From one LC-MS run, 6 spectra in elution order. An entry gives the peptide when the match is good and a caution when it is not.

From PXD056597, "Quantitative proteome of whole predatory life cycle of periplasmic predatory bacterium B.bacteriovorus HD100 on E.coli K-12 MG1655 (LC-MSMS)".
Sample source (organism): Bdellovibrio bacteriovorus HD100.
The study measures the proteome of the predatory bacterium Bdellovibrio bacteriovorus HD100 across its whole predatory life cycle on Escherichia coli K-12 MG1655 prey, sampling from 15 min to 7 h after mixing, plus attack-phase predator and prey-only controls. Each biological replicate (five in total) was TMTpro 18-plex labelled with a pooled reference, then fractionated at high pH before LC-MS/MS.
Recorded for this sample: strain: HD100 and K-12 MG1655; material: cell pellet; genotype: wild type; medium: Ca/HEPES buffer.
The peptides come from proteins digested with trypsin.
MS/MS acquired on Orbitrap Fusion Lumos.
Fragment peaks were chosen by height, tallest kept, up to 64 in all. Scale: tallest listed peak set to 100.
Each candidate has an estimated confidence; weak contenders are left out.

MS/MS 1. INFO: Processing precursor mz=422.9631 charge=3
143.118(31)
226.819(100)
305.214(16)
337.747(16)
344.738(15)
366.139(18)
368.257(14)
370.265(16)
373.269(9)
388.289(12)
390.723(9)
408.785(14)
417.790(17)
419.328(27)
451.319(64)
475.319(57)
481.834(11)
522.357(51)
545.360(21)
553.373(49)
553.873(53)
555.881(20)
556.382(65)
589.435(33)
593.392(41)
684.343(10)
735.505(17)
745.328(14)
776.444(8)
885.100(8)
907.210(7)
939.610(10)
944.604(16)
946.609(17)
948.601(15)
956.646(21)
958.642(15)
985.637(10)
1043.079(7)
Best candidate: unassigned

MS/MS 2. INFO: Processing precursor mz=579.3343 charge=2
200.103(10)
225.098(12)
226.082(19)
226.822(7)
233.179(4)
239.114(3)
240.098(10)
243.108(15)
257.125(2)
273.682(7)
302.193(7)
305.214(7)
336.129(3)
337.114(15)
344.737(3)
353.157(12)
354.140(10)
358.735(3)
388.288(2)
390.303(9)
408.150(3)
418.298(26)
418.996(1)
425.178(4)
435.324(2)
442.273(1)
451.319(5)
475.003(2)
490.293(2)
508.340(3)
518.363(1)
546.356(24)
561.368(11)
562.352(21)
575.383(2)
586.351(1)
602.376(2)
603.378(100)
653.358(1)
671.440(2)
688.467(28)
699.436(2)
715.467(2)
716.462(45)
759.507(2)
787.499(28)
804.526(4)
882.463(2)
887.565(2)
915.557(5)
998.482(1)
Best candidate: unidentified

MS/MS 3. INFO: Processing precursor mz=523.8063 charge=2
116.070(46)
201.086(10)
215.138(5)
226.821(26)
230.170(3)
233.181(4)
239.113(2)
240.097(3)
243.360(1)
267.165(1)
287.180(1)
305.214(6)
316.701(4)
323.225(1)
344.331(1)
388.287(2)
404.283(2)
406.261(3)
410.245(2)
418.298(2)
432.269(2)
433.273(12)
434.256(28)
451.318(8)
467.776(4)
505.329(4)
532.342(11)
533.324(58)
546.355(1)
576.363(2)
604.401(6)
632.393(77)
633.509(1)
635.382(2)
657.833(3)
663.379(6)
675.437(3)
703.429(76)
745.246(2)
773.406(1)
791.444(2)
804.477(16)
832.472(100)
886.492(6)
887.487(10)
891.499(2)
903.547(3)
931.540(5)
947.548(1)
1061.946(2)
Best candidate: (tmtpro)-EVVAEVP
Posterior probability: 0.80
Assignments: y1 = 116.07, y2 = 215.14, b1 = 434.26, b2 = 533.32, b3 = 632.39, b4 = 703.43, b5 = 832.47, b6 = 931.54, a1 = 406.26, a2 = 505.33, a3 = 604.40, a4 = 675.44, a5 = 804.48, a6 = 903.55, internal-AE = 201.09, tag ion = 305.21

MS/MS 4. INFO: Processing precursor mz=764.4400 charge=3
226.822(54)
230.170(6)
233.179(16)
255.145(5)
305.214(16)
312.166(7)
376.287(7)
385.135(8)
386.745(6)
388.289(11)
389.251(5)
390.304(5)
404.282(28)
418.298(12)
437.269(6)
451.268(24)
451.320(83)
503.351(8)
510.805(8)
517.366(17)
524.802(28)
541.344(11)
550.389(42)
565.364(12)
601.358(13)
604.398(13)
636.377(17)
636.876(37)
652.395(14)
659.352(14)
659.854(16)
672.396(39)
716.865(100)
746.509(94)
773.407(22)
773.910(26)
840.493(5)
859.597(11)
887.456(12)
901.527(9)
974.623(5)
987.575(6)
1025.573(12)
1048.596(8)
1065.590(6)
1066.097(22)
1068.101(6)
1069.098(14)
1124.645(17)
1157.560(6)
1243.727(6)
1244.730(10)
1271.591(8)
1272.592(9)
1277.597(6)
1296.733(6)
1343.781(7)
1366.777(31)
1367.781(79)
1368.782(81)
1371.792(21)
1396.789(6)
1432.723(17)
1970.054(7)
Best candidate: unassigned

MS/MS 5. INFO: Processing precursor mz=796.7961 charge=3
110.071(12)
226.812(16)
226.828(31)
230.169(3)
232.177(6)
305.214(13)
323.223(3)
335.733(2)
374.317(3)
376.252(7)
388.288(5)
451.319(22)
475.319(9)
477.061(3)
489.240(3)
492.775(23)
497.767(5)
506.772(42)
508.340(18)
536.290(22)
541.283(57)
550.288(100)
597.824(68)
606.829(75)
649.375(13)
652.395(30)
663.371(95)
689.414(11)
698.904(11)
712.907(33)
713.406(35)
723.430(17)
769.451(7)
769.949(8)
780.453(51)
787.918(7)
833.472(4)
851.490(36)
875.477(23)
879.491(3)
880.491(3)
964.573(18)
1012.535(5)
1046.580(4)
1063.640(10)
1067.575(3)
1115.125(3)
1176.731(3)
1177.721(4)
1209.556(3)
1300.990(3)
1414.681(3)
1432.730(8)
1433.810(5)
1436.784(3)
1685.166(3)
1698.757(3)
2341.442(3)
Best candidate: no reliable match

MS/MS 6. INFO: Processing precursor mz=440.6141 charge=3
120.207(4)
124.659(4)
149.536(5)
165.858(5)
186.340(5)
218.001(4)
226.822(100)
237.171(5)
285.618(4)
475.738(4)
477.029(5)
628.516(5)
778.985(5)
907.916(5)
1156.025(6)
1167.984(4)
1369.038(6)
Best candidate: no reliable match